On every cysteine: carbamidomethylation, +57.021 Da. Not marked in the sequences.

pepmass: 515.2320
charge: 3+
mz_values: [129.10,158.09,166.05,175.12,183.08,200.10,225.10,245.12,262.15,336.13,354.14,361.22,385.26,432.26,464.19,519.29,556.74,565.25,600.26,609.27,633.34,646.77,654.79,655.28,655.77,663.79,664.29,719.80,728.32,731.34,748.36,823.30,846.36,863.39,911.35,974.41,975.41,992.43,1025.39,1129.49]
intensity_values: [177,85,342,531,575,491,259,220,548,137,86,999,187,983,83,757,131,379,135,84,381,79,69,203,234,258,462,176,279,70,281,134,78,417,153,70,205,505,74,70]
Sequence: AQQSHEDDNSAVSR, 0.99
Formula: C59H94N22O27
Bond coverage: 11 of 13
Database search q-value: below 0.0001
Neutral mass: 1542.674 Da
Stretches of unproven order: A1-Q2, Q3-S4
Labelled peaks:
- 158.09: y(1)-NH3
- 175.12: y(1)
- 183.08: b(2)-NH3
- 200.10: b(2)
- 225.10: int SH
- 245.12: y(2)-NH3
- 262.15: y(2)
- 336.13: int SHE-H2O
- 354.14: int SHE
- 361.22: y(3)
- 432.26: y(4)
- 519.29: y(5)
- 556.74: y(10)-NH3²⁺
- 565.25: y(10)²⁺
- 600.26: y(11)-NH3²⁺
- 633.34: y(6)
- 663.79: y(12)-H2O²⁺
- 664.29: y(12)-NH3²⁺
- 728.32: y(13)-NH3²⁺
- 731.34: y(7)-NH3
- 748.36: y(7)
- 846.36: y(8)-NH3
- 863.39: y(8)
- 911.35: b(8)
- 975.41: y(9)-NH3
- 992.43: y(9)
- 1025.39: b(9)
- 1129.49: y(10)

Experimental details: The sample analysed here came from Arabidopsis thaliana. Experimental condition: strain: Col-0; genotype: wild type; material: seedlings (cotyledons); treatment: lincomycin; time: 6 days after sowing; extract: soluble protein fraction. Protease: trypsin. Instrument: Q Exactive.